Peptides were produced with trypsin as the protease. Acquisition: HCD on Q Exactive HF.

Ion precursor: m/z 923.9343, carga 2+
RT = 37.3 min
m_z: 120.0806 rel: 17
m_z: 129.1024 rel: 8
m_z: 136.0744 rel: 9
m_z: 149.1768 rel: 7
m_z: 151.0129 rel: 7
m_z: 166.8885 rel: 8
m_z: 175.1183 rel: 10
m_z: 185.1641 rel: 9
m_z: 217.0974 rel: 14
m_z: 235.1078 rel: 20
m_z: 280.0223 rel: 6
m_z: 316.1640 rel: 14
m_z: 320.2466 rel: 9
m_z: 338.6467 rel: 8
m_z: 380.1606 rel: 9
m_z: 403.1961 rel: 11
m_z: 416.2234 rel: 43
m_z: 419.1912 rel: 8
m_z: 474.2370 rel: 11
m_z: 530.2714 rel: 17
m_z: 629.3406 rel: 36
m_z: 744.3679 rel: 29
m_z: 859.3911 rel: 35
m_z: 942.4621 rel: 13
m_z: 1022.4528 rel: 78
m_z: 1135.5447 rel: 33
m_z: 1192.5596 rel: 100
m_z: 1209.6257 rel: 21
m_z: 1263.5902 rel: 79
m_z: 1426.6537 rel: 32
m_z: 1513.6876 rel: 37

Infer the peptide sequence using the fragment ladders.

The precursor, m/z 923.9343 with charge state 2+, has neutral mass 1845.854 Da.

The y-ion series, read from the C-terminus, with a start of 19.018 (water plus a proton):
y1 175.1183: +156.1005 = R
y ion 416.2234: +241.1051 = a gap that this step does not resolve
y ion 530.2714: +114.0480 = N
y ion 629.3406: +99.0692 = V
y ion 744.3679: +115.0273 = D
y ion 859.3911: +115.0232 = D
y ion 1022.4528: +163.0617 = Y
y ion 1135.5447: +113.0919 = L/I
y ion 1192.5596: +57.0149 = G
y ion 1263.5902: +71.0306 = A
y ion 1426.6537: +163.0635 = Y
y ion 1513.6876: +87.0339 = S
Step from the final y ion to the whole peptide (MH+): 333.17 = a gap that this step does not resolve

That gives {333.17}SYAGLYDDVN{241.1051}R; these steps do not settle the rest. Each L may be isoleucine.

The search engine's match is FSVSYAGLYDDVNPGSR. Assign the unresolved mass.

333.17: FSV, 333.169 by calculation
241.1051: PGS, 241.106 by calculation
The peptide's calculated mass is 1845.853 Da.

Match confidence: very high
What each peak is:
y1+ 175.1183
y4+ 416.2234
y5+ 530.2714
y6+ 629.3406
y7+ 744.3679
y8+ 859.3911
y9+ 1022.4528
y10+ 1135.5447
y11+ 1192.5596
y12+ 1263.5902
y13+ 1426.6537
y14+ 1513.6876
b2+ 235.1078
b2-H2O+ 217.0974
b3-H2O+ 316.1640
b4-H2O+ 403.1961
imm(F) 120.0806
imm(Y) 136.0744